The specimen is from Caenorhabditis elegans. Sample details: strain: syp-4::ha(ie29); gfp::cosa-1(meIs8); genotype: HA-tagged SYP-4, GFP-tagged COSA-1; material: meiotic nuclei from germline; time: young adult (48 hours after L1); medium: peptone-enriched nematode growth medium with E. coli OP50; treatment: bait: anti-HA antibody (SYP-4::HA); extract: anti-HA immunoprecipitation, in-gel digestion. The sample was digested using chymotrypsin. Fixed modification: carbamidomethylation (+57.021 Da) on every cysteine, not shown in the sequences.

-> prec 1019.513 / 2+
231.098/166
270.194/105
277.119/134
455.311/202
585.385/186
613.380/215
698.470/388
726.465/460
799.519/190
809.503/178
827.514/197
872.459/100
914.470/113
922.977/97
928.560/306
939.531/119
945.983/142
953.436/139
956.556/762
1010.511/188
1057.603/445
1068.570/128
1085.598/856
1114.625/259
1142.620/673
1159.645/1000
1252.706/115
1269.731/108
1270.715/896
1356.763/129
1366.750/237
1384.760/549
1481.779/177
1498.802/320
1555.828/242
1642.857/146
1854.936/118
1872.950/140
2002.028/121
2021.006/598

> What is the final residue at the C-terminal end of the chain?
Phenylalanine (F)

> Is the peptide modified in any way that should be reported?
Nope.

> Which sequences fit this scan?
RIGKSALTEEGKNNGSTEF
Posterior probability: 99%

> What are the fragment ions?
y9 (953.436), b2 (270.194), b4 (455.311), b6 (613.380), b7 (726.465), b8 (827.514), b9 (956.556), b10 (1085.598), b11 (1142.620), b12 (1270.715), b13 (1384.760), b14 (1498.802), b15 (1555.828), b16 (1642.857), b17 2+ (872.459), b18 (1872.950), y2-H2O (277.119), b8-H2O (809.503), b9-NH3 (939.531), b10-NH3 (1068.570), b12-H2O (1252.706), b13-H2O (1366.750), b14-NH3 (1481.779), b18-H2O (1854.936), a6 (585.385), a7 (698.470), a8 (799.519), a9 (928.560), a10 (1057.603), a11 (1114.625), a13 (1356.763), precursor-H2O 2+ (1010.511), int(TE) (231.098)

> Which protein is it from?
Large ribosomal subunit protein uL3 (rpl-3, P50880), residues 286 to 304.

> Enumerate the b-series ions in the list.
b2, b4, b6, b7, b8, b9, b10, b11, b12, b13, b14, b15, b16, b17 and b18.

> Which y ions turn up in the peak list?
y9.